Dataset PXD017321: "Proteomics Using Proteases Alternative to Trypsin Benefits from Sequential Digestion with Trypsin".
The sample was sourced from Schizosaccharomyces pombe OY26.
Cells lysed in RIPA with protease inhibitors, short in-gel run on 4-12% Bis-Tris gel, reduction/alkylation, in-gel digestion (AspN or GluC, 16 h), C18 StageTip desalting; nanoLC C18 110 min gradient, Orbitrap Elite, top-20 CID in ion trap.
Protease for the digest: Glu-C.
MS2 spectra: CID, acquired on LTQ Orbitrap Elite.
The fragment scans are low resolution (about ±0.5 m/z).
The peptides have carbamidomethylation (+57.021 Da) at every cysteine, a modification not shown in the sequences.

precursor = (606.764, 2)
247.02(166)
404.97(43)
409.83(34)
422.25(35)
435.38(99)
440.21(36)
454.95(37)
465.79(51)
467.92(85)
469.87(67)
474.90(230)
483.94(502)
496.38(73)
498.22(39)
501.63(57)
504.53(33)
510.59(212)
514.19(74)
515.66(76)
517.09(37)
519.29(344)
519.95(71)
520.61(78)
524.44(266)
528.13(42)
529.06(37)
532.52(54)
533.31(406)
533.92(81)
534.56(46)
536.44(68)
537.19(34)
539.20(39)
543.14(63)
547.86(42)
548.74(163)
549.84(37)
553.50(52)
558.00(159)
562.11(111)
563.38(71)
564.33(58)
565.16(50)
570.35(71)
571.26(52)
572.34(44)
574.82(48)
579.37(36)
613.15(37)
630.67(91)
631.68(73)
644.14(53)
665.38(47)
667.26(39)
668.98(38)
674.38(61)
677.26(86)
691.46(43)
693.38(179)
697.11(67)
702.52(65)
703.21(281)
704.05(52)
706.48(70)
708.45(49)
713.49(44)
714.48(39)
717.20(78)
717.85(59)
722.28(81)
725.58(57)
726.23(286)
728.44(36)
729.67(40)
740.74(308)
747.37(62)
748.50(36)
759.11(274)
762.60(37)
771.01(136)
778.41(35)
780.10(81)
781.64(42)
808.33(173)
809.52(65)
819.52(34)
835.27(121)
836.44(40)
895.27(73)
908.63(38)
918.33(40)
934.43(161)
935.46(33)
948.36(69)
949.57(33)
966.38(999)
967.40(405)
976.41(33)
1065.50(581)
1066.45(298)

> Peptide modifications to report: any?
No, none.

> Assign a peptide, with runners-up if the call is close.
MFREEDSAVE, probability 99%

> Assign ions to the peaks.
247.02 -> y2, 435.38 -> b3, 467.92 -> y8^2, 483.94 -> b8^2, 533.31 -> b9^2, 693.38 -> b5, 778.41 -> y7, 808.33 -> b6, 809.52 -> b6 iso1, 934.43 -> y8, 935.46 -> y8 iso1, 948.36 -> b8-18, 966.38 -> b8, 967.40 -> b8 iso1, 1065.50 -> b9, 1066.45 -> b9 iso1

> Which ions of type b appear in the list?
b3, b5, b6, b8 and b9.

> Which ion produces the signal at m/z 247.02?
The peak at m/z 247.02 comes from y2, that is, the last 2 residues (VE), charge 1+.

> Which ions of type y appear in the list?
y2, y7 and y8.